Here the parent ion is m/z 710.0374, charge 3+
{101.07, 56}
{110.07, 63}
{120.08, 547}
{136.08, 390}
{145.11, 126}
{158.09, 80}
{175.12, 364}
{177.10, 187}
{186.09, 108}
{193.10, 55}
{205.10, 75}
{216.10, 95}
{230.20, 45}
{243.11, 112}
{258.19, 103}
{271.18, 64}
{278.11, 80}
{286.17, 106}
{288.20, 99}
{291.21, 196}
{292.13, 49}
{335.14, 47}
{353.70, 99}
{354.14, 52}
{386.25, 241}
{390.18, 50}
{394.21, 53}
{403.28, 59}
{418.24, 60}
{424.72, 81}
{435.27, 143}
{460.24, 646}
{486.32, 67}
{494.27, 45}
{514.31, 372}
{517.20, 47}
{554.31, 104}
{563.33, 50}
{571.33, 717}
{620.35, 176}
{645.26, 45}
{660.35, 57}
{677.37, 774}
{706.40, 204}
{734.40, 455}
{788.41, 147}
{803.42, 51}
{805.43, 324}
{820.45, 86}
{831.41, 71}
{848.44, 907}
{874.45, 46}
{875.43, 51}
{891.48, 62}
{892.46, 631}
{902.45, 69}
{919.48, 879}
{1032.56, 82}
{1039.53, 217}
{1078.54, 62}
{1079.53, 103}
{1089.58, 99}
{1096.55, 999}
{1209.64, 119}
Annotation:
101.07  Q immonium
120.08  F immonium
136.08  Y immonium
145.11  intact tag
158.09  y1-NH3
175.12  y1
177.10  internal-GF-CO
186.09  internal-QG
205.10  internal-GF
216.10  internal-SQ
230.20  a1
243.11  internal-QGG
258.19  b1
271.18  y2-NH3
278.11  internal-YN
288.20  y2
292.13  internal-GFS
335.14  internal-GYN
386.25  b2
390.18  internal-GGQF
418.24  y3-NH3
435.27  y3
486.32  a3
514.31  b3
554.31  b4-NH3
563.33  y4
571.33  b4
620.35  y5
660.35  y6-NH3
677.37  y6
706.40  a5
734.40  b5
788.41  y7-NH3
805.43  y7
820.45  a6
831.41  b6-NH3
848.44  b6
874.45  y8-H2O
875.43  y8-NH3
891.48  a7
892.46  y8
902.45  b7-NH3
919.48  b7
1032.56  b8
1039.53  y9
1078.54  y10-H2O
1079.53  y10-NH3
1089.58  b9
1096.55  y10
1209.64  y11
Best match: (+144.10)-LQQGYNAIGFSQGGQFLR (confidence 99%)
Modified residues: an iTRAQ 4-plex tag on the N-terminus
Precursor error: -3.7 ppm
Matched intensity: 87%
Bonds covered: 17 of 17
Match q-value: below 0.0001
Source protein: Palmitoyl-protein thioesterase 1 (Ppt1, O88531)
Residues: 105-122
Order not shown by the fragments: none

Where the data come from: Sample source (organism): Mus musculus. Experimental condition: material: sperm; itraq mix: Cmtm4 knockout and wild type. The digestion used trypsin. MS used: Q Exactive.